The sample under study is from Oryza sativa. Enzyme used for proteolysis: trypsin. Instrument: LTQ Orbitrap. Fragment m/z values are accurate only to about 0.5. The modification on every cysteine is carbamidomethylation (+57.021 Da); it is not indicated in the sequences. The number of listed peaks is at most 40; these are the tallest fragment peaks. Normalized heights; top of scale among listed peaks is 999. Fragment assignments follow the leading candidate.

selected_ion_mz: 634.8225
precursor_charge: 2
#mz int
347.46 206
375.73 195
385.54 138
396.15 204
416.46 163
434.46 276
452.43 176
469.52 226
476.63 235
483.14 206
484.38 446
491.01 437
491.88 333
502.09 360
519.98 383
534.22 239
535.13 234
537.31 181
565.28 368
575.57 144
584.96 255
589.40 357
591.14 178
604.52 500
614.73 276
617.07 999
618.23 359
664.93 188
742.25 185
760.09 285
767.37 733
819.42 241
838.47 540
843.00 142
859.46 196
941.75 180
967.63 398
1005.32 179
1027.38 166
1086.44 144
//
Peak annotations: y3 347.46; y4 434.46; y9++ or b5-H2O 484.38; b5 502.09; y10++ 519.98; y6 604.52; y7 767.37; y8 838.47; y9 967.63
Possible identities: {"ETAEAYLGSTVK": "99%"}
Modified residues: none
Elemental formula: C55H89N13O21
Calculated mass: 1267.6296 Da
Error: +0.7 ppm
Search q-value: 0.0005
Organism: Oryza sativa